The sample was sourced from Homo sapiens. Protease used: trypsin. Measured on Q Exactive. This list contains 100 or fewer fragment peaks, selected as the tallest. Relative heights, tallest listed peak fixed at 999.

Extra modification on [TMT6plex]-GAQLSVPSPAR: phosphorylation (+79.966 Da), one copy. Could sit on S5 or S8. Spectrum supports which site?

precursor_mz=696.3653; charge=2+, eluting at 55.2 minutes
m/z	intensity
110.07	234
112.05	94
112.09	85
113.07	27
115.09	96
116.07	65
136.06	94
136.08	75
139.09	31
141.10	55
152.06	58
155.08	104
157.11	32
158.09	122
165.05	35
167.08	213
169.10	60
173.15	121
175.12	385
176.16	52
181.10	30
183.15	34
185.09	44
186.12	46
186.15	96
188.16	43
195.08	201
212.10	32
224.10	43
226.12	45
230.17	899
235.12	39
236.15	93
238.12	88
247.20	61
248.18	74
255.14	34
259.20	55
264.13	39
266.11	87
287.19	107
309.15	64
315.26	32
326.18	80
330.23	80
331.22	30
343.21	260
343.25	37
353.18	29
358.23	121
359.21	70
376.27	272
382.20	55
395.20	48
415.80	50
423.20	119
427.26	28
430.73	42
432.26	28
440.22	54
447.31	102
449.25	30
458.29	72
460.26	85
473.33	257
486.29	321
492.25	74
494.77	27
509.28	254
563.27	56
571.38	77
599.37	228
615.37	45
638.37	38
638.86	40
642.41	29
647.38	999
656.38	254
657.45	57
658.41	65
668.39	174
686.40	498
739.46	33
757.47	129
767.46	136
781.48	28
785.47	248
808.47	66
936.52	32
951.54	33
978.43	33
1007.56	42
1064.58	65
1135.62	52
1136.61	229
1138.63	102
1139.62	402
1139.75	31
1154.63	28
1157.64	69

The evidence from b5 at 686.40 and b6 at 785.47 fits S8 and not S5. The peptide is [TMT6plex]-GAQLSVPS[Phospho]PAR; the site is S8.

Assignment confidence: very strong
Assignments:
ion	m/z
immonium R-NH3	112.09
y1-H2O	157.11
y1-NH3	158.09
y1	175.12
intact tag	230.17
y5-H3PO4(2+)	255.14
a1	259.20
b1	287.19
y3-NH3	326.18
a2	330.23
y3	343.21
b2	358.23
a3	458.29
b3	486.29
y5-H3PO4	509.28
a4	571.38
b4	599.37
precursor-H3PO4(2+)	647.38
a5	658.41
b5-H2O	668.39
b5	686.40
a6	757.47
b6-H2O	767.46
b6	785.47
y8-H3PO4	808.47
y9-H3PO4	936.52
b8-H3PO4	951.54
y10-H3PO4	1007.56